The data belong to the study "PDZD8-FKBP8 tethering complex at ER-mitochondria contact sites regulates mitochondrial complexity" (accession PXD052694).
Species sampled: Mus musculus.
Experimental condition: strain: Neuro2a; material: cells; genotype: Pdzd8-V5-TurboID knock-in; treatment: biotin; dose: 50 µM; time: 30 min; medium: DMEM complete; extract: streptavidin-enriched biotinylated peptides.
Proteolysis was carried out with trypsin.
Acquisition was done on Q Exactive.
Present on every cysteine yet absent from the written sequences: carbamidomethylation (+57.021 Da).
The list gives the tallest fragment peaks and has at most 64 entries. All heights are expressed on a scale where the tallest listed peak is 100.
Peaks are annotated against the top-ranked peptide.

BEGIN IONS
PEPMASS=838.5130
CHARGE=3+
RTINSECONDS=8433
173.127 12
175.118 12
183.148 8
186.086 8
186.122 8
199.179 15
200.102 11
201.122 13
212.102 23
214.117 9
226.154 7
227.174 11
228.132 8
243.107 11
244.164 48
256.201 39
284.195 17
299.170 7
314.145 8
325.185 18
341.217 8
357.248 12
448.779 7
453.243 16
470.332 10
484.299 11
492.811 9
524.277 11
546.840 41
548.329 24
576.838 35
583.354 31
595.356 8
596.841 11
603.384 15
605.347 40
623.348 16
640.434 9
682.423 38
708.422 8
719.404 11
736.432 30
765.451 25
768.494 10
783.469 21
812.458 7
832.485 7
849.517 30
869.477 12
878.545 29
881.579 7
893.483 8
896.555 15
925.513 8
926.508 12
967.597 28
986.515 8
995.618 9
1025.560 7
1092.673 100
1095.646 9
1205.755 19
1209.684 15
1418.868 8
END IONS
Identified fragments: 173.127 internal VT-CO, 186.086 internal QG, 199.179 internal LL-CO, 200.102 internal AQ, 201.122 internal VT, 212.102 internal PN, 214.117 internal GGV, 226.154 b4-H2O^2, 227.174 internal LL, 228.132 internal NI, 243.107 internal QGG, 244.164 y2, 284.195 internal LLG, 299.170 internal QAV, 314.145 internal AQGG, 325.185 internal LPN, 341.217 internal LLGG, 357.248 y3, 448.779 b9^2, 453.243 internal PNIQ, 470.332 y4, 484.299 b10^2, 524.277 internal PNIQA, 546.840 y10^2, 548.329 b11^2, 576.838 b12^2, 583.354 b6, 596.841 b13-NH3^2, 603.384 y11^2, 605.347 b13^2, 623.348 internal PNIQAV, 640.434 y6, 682.423 b7, 765.451 b8-H2O, 768.494 y7, 783.469 b8, 878.545 b9-H2O, 881.579 y8, 896.555 b9, 967.597 b10, 995.618 y9, 1092.673 y10, 1095.646 b11, 1205.755 y11, 1209.684 b13, 1418.868 y14
Assignment: NKLLGGVTIAQGGVLPNIQAVLLPK (0.98)
PTMs: none
Formula: C115H201N31O31
Theoretical neutral mass: 2512.5105 Da
Specificity: one end was not made by the enzyme